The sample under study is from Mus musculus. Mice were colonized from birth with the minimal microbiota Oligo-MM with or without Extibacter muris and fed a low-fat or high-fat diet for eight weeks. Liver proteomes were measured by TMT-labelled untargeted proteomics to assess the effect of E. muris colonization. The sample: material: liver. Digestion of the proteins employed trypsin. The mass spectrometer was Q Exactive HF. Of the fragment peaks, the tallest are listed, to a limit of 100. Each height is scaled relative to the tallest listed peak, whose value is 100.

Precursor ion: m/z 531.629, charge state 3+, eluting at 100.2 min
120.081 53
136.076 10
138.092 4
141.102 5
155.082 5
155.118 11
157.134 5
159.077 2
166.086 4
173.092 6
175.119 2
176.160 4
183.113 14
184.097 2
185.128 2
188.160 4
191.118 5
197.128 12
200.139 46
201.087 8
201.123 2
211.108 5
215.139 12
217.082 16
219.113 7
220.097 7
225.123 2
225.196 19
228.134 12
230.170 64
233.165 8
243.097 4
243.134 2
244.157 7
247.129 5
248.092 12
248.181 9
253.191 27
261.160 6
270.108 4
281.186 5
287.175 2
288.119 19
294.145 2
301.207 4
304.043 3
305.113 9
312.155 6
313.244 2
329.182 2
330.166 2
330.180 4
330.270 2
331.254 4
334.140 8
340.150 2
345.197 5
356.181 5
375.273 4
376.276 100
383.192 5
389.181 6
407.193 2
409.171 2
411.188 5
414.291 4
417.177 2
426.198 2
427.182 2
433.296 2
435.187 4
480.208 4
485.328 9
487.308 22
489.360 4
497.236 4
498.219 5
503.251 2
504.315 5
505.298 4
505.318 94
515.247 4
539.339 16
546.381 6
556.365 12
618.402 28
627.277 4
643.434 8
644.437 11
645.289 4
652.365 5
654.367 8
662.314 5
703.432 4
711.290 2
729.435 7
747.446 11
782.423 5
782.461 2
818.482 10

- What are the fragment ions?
  376.276  y1 +K[+229.1629]
505.318  y2 +E
618.402  y3 +I
747.446  y4 +E
818.482  y5 +A
228.134  b2 +NL
329.182  b3 +T
515.247  b5 +DA
662.314  b6 +F
487.308  y2-H2O
244.157  y2-H2O²⁺
729.435  y4-H2O
211.108  b2-NH3
312.155  b3-NH3
426.198  b4-H2O
427.182  b4-NH3
497.236  b5-H2O
498.219  b5-NH3
645.289  b6-NH3
200.139  a2
157.134  int. LA-CO
173.092  int. AE-CO
185.128  int. LA
191.118  int. AF-CO
197.128  int. LT-H2O
201.087  int. AE
215.139  int. LT
217.082  int. TD
219.113  int. AF
225.123  int. EI-H2O
233.165  int. FL-CO
243.134  int. EI
261.160  int. FL
270.108  int. TDA-H2O
288.119  int. TDA
330.166  int. LTD
334.140  int. DAF
435.187  int. TDAF
120.081  imm(F)
230.170  intact tag

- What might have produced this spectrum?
  NLTDAFLAEIEK[+229.1629], probability 99%

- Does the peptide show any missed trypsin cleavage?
  Zero.